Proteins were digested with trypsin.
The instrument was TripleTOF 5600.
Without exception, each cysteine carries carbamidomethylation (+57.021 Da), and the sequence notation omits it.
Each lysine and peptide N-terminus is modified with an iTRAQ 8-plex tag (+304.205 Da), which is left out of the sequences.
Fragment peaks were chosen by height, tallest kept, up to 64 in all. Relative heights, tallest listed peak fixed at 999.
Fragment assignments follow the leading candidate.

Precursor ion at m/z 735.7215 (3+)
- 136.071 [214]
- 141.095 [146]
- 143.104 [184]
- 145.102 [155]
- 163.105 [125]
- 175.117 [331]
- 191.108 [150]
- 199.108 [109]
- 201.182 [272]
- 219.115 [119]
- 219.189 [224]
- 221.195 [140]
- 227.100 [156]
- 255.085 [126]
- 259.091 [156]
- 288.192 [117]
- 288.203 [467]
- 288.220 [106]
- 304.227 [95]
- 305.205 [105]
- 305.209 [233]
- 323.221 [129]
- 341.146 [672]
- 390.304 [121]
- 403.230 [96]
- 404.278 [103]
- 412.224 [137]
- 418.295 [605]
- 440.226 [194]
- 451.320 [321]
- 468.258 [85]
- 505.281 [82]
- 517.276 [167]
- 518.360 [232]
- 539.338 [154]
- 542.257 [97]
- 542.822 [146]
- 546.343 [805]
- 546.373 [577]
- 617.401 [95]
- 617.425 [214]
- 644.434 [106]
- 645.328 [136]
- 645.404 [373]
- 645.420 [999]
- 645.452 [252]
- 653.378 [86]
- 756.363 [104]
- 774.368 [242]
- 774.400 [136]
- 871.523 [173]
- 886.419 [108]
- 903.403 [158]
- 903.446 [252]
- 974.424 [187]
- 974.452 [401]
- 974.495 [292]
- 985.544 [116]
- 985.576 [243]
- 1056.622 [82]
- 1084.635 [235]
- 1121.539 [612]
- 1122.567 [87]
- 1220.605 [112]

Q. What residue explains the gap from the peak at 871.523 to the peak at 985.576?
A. With a residue mass of 114.043, asparagine (N) matches the gap of 114.053.

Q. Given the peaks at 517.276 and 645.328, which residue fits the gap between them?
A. Difference 128.052, in line with glutamine (Q) (residue mass 128.059).

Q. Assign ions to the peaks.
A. 175.117 y1 +R, 288.203 y2 +L, 403.230 y3 +D, 517.276 y4 +N, 645.328 y5 +Q, 774.368 y6 +E, 903.403 y7 +E, 974.452 y8 +A, 1121.539 y9 +F, 1220.605 y10 +V, 418.295 b1 +L, 645.420 b3 +QV, 871.523 b5 +PE, 985.576 b6 +N, 1084.635 b7 +V, 756.363 y6-H2O, 390.304 a1, 518.360 a2, 617.425 a3, 341.146 PEN internal

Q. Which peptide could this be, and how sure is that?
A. LQVPENVFAEEQNDLR - secure

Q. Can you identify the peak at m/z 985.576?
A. The peak at m/z 985.576 belongs to b6, i.e. the first 6 residues (LQVPEN), charge 1+.

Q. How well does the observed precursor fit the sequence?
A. Computed m/z 735.7199, giving +2.1 ppm error.